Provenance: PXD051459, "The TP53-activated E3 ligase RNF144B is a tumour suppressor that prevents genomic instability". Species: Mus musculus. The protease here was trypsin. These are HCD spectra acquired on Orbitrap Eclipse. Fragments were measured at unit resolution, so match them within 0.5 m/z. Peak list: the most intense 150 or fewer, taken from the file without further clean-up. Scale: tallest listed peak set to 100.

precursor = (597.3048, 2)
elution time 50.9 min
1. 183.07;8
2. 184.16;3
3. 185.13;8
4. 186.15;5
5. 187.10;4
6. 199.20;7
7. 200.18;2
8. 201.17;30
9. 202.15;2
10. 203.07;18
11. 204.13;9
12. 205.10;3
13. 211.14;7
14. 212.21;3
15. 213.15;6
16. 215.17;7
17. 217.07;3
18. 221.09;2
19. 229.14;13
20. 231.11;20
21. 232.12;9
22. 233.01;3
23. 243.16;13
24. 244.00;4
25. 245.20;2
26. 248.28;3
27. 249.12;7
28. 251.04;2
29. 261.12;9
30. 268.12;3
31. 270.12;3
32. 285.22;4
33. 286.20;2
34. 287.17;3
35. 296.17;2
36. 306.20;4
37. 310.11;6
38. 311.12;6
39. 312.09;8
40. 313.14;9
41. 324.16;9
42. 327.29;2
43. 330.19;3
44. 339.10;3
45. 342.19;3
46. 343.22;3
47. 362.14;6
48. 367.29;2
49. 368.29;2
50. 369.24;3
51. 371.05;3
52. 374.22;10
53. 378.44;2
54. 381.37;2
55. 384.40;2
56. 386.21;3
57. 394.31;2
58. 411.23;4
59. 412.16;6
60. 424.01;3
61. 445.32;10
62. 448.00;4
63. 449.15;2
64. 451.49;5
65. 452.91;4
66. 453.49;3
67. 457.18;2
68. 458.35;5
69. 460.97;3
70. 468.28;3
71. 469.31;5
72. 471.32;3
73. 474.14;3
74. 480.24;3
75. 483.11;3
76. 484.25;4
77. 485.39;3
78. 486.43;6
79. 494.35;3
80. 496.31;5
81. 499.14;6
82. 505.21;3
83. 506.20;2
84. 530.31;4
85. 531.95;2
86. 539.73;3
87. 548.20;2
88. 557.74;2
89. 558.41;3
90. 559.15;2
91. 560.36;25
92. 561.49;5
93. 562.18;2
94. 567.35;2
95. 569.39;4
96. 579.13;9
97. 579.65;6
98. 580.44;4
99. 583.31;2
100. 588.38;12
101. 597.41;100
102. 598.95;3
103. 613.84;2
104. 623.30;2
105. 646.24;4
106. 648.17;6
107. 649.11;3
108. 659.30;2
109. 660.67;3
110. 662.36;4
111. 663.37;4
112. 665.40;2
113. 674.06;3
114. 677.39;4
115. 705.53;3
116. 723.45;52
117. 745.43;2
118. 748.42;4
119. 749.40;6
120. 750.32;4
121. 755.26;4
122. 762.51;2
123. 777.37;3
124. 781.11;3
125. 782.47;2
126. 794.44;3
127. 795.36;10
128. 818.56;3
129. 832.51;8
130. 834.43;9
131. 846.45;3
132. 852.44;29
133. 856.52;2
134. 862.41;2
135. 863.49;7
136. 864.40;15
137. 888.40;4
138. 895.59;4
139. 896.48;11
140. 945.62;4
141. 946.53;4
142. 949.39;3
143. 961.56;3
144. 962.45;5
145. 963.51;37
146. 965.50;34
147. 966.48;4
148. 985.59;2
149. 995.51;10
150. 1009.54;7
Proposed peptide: EVLEYN(+0.98)ALGGK (confident)
Modifications: deamidation on N6 | Theoretical neutral mass: 1192.5976 Da | Precursor mass error: -2.1 ppm | Share of listed intensity explained: 30% | Cleavages seen: 8 of 10 | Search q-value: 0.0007 | From protein: Farnesyl pyrophosphate synthase (Fdps, Q920E5) | Location: 47-57 | Neutral mass: 1192.595 Da | Order not shown by the fragments: E1-V2, G10-K11
Fragment assignments:
y_2	204.13
y_3	261.12
y_4	374.22
y_5	445.32
y_6	560.36
y_7	723.45
y_8	852.44
y_9	965.50
b_2	229.14
b_3	342.19
b_4	471.32
b_6	749.40
y_3-H2O	243.16
y_8-H2O	834.43
b_2-H2O	211.14
b_3-H2O	324.16
a_2	201.17
parent-H2O^2	588.38
y_6 iso1	561.49
y_9 iso1	966.48